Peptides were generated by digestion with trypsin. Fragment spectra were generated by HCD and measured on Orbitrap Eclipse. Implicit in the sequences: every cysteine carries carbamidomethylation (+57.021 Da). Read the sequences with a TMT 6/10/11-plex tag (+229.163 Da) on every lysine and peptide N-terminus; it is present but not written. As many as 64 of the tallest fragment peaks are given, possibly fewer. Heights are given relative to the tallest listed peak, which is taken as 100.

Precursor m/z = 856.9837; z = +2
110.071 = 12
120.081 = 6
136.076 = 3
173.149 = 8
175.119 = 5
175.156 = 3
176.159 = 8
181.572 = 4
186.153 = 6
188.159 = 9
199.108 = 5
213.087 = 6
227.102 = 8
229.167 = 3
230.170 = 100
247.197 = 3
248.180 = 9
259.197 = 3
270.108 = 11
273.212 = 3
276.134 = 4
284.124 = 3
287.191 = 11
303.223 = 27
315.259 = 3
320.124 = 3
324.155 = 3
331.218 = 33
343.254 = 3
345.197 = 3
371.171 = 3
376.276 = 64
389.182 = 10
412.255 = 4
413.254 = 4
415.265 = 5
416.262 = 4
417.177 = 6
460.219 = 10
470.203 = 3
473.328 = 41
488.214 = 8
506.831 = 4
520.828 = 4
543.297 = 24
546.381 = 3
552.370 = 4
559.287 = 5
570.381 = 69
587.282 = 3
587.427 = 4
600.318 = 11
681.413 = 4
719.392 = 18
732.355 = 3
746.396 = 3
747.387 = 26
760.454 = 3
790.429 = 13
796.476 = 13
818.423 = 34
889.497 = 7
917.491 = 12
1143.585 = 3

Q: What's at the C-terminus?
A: Lysine, K.

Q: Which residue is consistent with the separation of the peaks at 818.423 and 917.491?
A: Here the gap is 99.068, a match for valine (V) with its residue mass of 99.068.

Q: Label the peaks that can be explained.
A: 376.276 = y1 +K; 473.328 = y2 +P; 570.381 = y3 +P; 796.476 = y5 +PE; 331.218 = b1 +T; 543.297 = b3 +PD; 600.318 = b4 +G; 747.387 = b5 +F; 818.423 = b6 +A; 917.491 = b7 +V; 1143.585 = b9 +PE; 552.370 = y3-H2O; 681.413 = y4-H2O; 303.223 = a1; 719.392 = a5; 790.429 = a6; 889.497 = a7; 199.108 = PE-CO internal; 213.087 = PD internal; 227.102 = PE internal; 270.108 = PDG internal; 276.134 = GFA internal; 320.124 = DGF internal; 324.155 = PEP internal; 417.177 = PDGF internal; 488.214 = PDGFA internal; 587.282 = PDGFAV internal; 120.081 = immonium F; 230.170 = whole tag

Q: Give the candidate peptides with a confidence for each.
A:
* TPDGFAVPEPPK	0.99

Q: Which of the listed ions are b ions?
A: b1, b3, b4, b5, b6, b7 and b9.

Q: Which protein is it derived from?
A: ATP-dependent RNA helicase DDX42 (Ddx42, Q810A7), residues 910 to 921.

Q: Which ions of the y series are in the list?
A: y1, y2, y3 and y5.

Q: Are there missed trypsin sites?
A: Count: 0.